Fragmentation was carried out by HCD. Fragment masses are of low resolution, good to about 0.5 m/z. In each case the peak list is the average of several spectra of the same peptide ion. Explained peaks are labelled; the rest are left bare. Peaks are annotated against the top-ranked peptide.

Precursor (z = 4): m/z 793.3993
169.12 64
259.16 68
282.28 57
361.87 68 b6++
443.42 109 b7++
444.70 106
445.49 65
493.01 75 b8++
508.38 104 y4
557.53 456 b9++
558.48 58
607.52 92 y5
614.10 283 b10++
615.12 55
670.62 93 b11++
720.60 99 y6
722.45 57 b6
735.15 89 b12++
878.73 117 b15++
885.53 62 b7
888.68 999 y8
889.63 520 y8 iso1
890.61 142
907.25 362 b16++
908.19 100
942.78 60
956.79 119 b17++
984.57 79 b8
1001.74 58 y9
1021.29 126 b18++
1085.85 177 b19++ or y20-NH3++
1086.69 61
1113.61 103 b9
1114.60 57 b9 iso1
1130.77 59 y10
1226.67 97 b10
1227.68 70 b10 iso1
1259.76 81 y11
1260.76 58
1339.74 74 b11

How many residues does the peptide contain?
A total of 28 residues.

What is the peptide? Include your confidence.
* RQNHDAYVEIIEDGDGVEEIPALVYVAR [firm]

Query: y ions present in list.
y4, y5, y6, y8, y9, y10 and y11.